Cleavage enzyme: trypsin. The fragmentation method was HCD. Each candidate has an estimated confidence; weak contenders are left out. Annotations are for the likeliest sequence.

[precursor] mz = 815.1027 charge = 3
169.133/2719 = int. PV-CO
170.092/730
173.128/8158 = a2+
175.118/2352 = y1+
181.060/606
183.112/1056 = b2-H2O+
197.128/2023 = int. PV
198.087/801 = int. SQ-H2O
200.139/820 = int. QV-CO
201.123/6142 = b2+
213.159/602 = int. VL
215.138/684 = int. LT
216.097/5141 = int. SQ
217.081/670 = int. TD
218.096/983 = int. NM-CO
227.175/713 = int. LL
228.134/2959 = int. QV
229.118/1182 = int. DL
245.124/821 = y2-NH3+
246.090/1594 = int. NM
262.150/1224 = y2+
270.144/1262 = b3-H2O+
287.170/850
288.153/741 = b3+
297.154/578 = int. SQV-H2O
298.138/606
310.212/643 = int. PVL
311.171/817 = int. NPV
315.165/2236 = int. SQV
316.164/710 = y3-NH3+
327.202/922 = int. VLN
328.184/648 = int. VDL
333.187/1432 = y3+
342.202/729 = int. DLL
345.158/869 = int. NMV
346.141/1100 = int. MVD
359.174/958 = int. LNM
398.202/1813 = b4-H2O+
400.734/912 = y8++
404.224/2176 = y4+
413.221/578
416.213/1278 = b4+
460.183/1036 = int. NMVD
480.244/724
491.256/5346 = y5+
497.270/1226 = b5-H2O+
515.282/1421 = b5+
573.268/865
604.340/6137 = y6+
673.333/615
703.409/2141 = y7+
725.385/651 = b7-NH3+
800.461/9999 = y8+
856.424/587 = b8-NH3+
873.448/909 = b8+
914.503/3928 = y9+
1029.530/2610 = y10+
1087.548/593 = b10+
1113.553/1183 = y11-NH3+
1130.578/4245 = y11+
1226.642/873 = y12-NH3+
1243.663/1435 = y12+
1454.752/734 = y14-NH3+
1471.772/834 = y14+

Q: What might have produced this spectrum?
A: SLSQVLNMVDLLTDNPVLSAASR (prob. 0.99)

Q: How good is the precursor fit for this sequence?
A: The computed m/z is 815.1002; the error is therefore +3.0 ppm.

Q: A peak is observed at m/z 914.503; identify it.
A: That's y9+ at m/z 914.503, in other words the last 9 residues (NPVLSAASR), charge 1+.

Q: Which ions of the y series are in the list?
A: y1, y2, y3, y4, y5, y6, y7, y8, y9, y10, y11, y12 and y14.